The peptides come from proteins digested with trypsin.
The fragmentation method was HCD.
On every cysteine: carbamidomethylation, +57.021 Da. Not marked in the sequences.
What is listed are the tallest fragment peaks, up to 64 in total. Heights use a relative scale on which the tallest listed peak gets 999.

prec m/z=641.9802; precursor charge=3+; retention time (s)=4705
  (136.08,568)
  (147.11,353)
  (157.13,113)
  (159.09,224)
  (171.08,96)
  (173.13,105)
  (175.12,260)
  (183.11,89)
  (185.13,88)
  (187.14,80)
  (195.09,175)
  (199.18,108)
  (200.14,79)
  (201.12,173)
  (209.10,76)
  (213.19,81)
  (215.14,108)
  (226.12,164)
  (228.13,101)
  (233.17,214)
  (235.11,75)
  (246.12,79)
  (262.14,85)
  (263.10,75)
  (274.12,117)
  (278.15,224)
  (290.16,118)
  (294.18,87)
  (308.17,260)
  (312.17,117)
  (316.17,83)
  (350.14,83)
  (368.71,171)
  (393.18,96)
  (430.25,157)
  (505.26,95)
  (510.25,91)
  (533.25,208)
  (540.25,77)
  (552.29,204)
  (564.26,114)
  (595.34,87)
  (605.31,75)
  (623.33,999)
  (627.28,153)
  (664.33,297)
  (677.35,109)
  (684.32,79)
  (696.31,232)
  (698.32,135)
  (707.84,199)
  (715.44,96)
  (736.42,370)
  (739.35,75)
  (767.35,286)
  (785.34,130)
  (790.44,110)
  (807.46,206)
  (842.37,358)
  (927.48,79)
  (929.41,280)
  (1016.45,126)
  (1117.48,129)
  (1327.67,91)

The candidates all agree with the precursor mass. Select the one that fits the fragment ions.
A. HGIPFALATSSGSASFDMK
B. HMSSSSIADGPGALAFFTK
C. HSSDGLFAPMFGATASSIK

Final answer: A, HGIPFALATSSGSASFDMK. A count of matched b and y ions gives 17 for A, 1 for B and 3 for C.

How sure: 99%
Fragment matches:
147.11,y1
157.13,int(AL-CO)
185.13,int(AL)
195.09,b2
263.10,int(FD)
278.15,y2
290.16,b3-H2O
308.17,b3
312.17,b6++
316.17,int(PFA)
350.14,int(SFD)
368.71,b7++
393.18,y3
540.25,y4
552.29,b5
595.34,a6
605.31,b6-H2O
623.33,b6
627.28,y5
698.32,y6
736.42,b7
767.35,y7-H2O
807.46,b8
842.37,y8
929.41,y9
1117.48,y11